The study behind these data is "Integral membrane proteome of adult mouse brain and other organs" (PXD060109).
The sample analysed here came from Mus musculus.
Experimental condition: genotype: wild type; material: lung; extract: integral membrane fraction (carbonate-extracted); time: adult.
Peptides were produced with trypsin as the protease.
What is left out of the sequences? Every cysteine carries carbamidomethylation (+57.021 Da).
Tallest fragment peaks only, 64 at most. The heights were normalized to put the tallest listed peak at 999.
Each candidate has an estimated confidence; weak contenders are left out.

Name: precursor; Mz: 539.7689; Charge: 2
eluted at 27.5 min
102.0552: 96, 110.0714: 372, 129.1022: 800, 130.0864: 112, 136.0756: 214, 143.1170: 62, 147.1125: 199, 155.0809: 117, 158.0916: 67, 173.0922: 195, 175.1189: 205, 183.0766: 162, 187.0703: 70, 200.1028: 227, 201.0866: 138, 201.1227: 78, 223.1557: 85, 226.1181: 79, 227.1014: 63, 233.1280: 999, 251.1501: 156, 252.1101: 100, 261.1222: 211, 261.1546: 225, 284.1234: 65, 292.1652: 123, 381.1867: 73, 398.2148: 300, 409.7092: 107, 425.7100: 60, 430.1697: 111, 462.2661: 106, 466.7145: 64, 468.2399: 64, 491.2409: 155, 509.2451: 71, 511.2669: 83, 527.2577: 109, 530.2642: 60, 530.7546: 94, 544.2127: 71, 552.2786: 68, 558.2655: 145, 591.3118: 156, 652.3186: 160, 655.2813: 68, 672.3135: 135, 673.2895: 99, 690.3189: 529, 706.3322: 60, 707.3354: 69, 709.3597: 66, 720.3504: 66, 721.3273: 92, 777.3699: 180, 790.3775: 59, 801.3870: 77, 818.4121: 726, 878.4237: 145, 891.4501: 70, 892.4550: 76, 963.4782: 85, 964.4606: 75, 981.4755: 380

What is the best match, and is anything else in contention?
PYKYEHNK
Chance of being right: 99%

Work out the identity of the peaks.
233.1280 -> a2 | 129.1022 -> y1-H2O | 818.4121 -> y6 | 690.3189 -> y5 | 981.4755 -> y7 | 110.0714 -> Imm-H | 398.2148 -> y3 | 261.1546 -> y2 | 136.0756 -> Imm-Y | 261.1222 -> b2 | 147.1125 -> y1 | 491.2409 -> y7^2+ | 558.2655 -> KYEH internal | 672.3135 -> y5-H2O | 292.1652 -> YK internal | 130.0864 -> y1-NH3 | 430.1697 -> YEH internal | 527.2577 -> y4 | 409.7092 -> y6^2+ | 252.1101 -> HN internal | 673.2895 -> y5-NH3 | 102.0552 -> Imm-E | 801.3870 -> y6-NH3 | 381.1867 -> y3-NH3 | 509.2451 -> y4-H2O | 544.2127 -> YEHN internal | 552.2786 -> b4 | 466.7145 -> b7^2+